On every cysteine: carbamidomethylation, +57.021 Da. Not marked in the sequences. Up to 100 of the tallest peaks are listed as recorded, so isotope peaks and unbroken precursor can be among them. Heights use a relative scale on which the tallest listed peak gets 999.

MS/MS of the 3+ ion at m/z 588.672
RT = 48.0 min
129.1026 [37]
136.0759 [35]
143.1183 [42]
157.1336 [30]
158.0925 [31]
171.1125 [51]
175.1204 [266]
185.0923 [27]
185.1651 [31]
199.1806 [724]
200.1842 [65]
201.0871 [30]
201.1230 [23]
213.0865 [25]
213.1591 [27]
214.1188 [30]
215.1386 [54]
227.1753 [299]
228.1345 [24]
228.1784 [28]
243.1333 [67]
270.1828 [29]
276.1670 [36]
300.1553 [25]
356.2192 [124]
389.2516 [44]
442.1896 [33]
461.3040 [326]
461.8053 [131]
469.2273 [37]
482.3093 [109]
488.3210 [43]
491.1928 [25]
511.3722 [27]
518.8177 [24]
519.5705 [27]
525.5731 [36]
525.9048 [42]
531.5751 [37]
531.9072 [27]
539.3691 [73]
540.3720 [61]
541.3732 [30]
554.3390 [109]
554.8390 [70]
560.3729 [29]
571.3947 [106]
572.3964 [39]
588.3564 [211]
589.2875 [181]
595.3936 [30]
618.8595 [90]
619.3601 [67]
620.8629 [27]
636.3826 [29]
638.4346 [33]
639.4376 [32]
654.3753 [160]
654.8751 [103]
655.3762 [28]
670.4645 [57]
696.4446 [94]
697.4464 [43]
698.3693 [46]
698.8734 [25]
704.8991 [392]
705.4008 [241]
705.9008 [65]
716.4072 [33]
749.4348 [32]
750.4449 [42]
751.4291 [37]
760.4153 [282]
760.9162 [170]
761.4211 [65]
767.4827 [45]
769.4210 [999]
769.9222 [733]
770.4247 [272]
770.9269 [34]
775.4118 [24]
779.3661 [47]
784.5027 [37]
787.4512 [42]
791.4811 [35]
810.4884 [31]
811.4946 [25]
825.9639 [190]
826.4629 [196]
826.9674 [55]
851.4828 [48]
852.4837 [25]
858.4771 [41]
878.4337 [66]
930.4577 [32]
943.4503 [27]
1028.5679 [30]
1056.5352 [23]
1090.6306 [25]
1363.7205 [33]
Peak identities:
143.1183,int(LG-CO)
158.0925,y1-NH3
171.1125,int(LG)
175.1204,y1
199.1806,a2
200.1842,a2 isotope
201.0871,int(AE)
215.1386,int(IE-CO)
227.1753,b2
228.1784,b2 isotope
243.1333,int(IE)
300.1553,int(ADL)
356.2192,b3
461.3040,y8++
461.8053,y8++ isotope
482.3093,y4
518.8177,y9++
554.3390,y10++
554.8390,y10++ isotope
595.3936,y5
618.8595,y11++
619.3601,y11++ isotope
654.3753,y12++
654.8751,y12++ isotope
655.3762,y12++ 2nd isotope
704.8991,y13++
705.4008,y13++ isotope
705.9008,y13++ 2nd isotope
760.4153,y14-H2O++
760.9162,y14-H2O++ isotope
761.4211,y14-H2O++ 2nd isotope
769.4210,y14++
769.9222,y14++ isotope
770.4247,y14++ 2nd isotope
770.9269,y14++ 3rd isotope
825.9639,y15++
826.4629,y15++ isotope
826.9674,y15++ 2nd isotope
1090.6306,y10-NH3
Putative peptide: IIETAEADLGRIPPLR
Match probability: 99%
Chemical formula: C78H134N22O24; Monoisotopic mass: 1762.9941 Da; Backbone bonds with an ion: 11 of 15; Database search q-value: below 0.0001; Source protein: Pyruvate kinase (pykA, Q0RH54); Organism: Frankia alni; Order taken from the database: L9-R11, P13-L15
Likely interfering peptide: RVLGIVNGTTNFVLTR [z=3] - y2 276.1670, y3 389.2516, y4 488.3210, b5 539.3691, b6 638.4346, y6 749.4348

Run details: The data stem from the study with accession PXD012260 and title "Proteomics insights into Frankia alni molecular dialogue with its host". Sample: Frankia alni ACN14a. Sample conditions: strain: ACN14a. The proteins underwent trypsin digestion. Measured on Q Exactive.